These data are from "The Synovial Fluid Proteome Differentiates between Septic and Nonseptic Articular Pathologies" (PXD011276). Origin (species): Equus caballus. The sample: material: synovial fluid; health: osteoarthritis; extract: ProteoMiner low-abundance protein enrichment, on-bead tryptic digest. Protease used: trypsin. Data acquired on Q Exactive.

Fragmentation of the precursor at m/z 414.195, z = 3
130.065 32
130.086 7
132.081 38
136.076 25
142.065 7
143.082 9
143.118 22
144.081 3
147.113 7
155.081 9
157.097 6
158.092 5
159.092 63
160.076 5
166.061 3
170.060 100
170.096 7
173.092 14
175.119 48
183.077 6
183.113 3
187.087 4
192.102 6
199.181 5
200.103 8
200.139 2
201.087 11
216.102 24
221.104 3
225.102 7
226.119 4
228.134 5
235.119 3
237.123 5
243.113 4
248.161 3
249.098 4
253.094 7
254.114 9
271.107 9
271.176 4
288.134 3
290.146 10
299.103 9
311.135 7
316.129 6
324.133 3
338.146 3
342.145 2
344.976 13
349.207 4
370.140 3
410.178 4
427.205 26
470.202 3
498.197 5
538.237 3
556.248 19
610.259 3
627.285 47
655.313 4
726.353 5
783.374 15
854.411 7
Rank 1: WEAAGVAEHDR
Confidence: 0.99
PTMs: none
Elemental formula: C53H77N17O18
Monoisotopic mass: 1239.5632 Da
Cleavages seen: 9 of 10
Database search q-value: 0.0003
Neutral mass: 1239.563 Da
Peak labels:
130.065 32 ?
130.086 7 ?
132.081 38 ?
136.076 25 ?
142.065 7 ?
143.082 9 ?
143.118 22 ?
144.081 3 ?
147.113 7 ?
155.081 9 ?
157.097 6 ?
158.092 5 y1-NH3+
159.092 63 Imm-W
160.076 5 ?
166.061 3 ?
170.060 100 ?
170.096 7 ?
173.092 14 ?
175.119 48 y1+
183.077 6 ?
183.113 3 ?
187.087 4 ?
192.102 6 ?
199.181 5 ?
200.103 8 int(AAG)
200.139 2 ?
201.087 11 ?
216.102 24 ?
221.104 3 ?
225.102 7 ?
226.119 4 ?
228.134 5 int(AGV)
235.119 3 ?
237.123 5 ?
243.113 4 ?
248.161 3 ?
249.098 4 ?
253.094 7 ?
254.114 9 ?
271.107 9 ?
271.176 4 ?
288.134 3 a2+
290.146 10 y2+
299.103 9 ?
311.135 7 ?
316.129 6 b2+
324.133 3 ?
338.146 3 int(AEH)
342.145 2 ?
344.976 13 ?
349.207 4 ?
370.140 3 ?
410.178 4 y3-NH3+
427.205 26 y3+
470.202 3 ?
498.197 5 ?
538.237 3 y4-H2O+
556.248 19 y4+
610.259 3 y5-NH3+
627.285 47 y5+
655.313 4 ?
726.353 5 y6+
783.374 15 y7+
854.411 7 y8+